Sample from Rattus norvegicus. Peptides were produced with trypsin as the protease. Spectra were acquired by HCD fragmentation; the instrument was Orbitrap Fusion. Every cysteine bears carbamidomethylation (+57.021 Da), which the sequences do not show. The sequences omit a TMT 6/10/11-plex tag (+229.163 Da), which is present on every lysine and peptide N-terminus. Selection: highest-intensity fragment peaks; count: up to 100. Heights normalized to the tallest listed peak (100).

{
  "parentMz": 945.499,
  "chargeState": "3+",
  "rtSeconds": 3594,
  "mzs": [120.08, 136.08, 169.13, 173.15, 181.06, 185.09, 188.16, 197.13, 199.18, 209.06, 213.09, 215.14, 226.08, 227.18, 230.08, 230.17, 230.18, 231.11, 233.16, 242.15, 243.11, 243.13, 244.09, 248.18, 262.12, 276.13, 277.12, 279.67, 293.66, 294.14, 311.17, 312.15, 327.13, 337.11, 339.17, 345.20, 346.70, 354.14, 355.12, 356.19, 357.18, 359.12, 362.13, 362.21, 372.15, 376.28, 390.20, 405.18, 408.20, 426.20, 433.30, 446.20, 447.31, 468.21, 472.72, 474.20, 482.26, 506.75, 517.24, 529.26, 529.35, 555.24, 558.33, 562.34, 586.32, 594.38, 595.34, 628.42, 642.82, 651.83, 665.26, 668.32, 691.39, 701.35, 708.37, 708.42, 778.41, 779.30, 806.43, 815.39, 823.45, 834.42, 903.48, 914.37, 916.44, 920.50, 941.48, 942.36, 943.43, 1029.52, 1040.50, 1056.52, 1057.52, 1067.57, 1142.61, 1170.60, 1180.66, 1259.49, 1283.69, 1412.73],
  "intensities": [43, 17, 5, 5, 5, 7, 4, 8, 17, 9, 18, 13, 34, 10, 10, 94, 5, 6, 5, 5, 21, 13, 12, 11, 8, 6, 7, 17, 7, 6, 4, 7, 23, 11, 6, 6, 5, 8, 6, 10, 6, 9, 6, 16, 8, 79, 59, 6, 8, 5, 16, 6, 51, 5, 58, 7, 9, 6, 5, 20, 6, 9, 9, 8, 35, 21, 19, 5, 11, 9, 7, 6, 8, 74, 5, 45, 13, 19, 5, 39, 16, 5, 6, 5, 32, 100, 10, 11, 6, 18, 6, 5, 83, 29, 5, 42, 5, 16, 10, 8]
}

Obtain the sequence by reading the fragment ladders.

The 3+ precursor at m/z 945.499 corresponds to a neutral mass of 2833.475 Da.

y ladder (C-terminus first), start = water + proton (19.018):
y1 376.28: +357.26 = K(+229.16)
y2 447.31: +71.03 = A
y3 594.38: +147.07 = F
y4 708.42: +114.04 = N
y5 823.45: +115.03 = D
y6 920.50: +97.05 = P
y7 1067.57: +147.07 = F
y8 1180.66: +113.09 = L/I
From the last y ion to the intact peptide (MH+): 1653.82 = an open gap

Reading the b ions from the N-terminus, with a proton (1.007) as the start:
b1 390.20: +389.19 = C(+57.02) with the terminal +229.16
b3 586.32: +196.12 = possibly P + V
b4 701.35: +115.03 = D
b5 815.39: +114.04 = N
b7 1057.52: +242.13 = possibly E + L/I
b8 1170.60: +113.08 = L/I
b9 1283.69: +113.09 = L/I
b10 1412.73: +129.04 = E

From b 1412.73, y 1180.66 and the neutral mass: 242.10 = possibly N + Q

What the steps support is C[196.12]DN[242.13]LLE[242.10]LFPDNFAK; they leave the rest open. Any L could be I.

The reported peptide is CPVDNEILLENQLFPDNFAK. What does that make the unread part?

PV accounts for the 196.12 gap (calc. 196.121).
EI accounts for the 242.13 gap (calc. 242.127).
NQ accounts for the 242.10 gap (calc. 242.102).
The peptide's calculated mass is 2833.473 Da.

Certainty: 0.99
Fragment annotation: 920.50: y6+, 230.17: tag ion, 1057.52: b7+, 376.28: y1+, 701.35: b4+, 390.20: b1+, 447.31: y2+, 708.42: y4+, 120.08: F immonium, 1170.60: b8+, 815.39: b5+, 586.32: b3+, 226.08: internal NE-H2O, 1067.57: y7+, 327.13: internal PDN, 594.38: y3+, 243.11: internal NQ, 213.09: internal PD, 1029.52: a7+, 199.18: internal IL-CO, 362.21: a1+, 823.45: y5+, 243.13: internal EI, 215.14: internal EI-CO, 244.09: internal NE, 356.19: internal NQL, 230.08: internal DN, 1283.69: b9+, 227.18: internal IL, 558.33: a3+, 555.24: internal PVDNE, 359.12: internal DNE, 262.12: internal NF, 197.13: internal PV, 691.39: y4-NH3+, 354.14: internal ENQ-H2O, 372.15: internal ENQ, 1412.73: b10+, 474.20: internal FPDN, 185.09: internal PD-CO, 312.15: internal PVD, 357.18: internal NEI, 668.32: internal PVDNEI, 339.17: internal NEI-H2O, 1040.50: b7-NH3+, 903.48: y6-NH3+, 1142.61: a8+, 242.15: internal QL, 1180.66: y8+, 806.43: y5-NH3+, 169.13: internal PV-CO, 426.20: internal PVDN